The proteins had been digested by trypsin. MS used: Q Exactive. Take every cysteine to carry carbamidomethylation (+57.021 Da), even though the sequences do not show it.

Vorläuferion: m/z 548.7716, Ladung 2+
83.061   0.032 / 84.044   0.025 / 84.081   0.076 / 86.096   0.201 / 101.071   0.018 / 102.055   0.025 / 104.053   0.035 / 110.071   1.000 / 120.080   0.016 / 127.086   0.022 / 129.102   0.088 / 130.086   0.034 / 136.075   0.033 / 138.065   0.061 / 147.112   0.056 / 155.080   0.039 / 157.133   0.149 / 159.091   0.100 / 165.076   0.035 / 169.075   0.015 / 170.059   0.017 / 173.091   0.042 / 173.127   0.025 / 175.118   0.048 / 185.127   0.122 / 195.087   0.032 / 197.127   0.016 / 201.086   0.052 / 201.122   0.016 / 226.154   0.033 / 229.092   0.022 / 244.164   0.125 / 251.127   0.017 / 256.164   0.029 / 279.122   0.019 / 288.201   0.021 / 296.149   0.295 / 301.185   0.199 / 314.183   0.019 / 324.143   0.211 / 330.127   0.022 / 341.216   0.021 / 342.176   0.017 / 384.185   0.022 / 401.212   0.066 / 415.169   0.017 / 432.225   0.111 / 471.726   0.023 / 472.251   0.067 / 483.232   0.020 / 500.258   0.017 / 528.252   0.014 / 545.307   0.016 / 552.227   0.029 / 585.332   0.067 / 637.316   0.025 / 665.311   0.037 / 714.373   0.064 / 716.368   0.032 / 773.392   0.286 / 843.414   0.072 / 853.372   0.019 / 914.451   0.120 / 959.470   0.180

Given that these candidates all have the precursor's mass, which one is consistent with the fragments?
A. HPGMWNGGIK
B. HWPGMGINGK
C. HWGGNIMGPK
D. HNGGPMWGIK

Best fit: C
Number of matched b and y ions: 2 for A, 4 for B, 12 for C and 2 for D.

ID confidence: secure, 99%
Matched peaks: 147.112 is y1, 244.164 is y2, 301.185 is y3, 432.225 is y4, 545.307 is y5, 716.368 is y7, 773.392 is y8, 959.470 is y9, 324.143 is b2, 552.227 is b5, 665.311 is b6, 853.372 is b8, 129.102 is y1-H2O, 130.086 is y1-NH3, 226.154 is y2-H2O, 471.726 is y9-NH3(2+), 296.149 is a2, 637.316 is a6, 127.086 is GP-CO internal, 155.080 is GP internal, 229.092 is GGN internal, 342.176 is GGNI internal, 415.169 is WGGN internal, 84.081 is Imm-K-NH3, 86.096 is Imm-L/I, 104.053 is Imm-M, 110.071 is Imm-H, 159.091 is Imm-W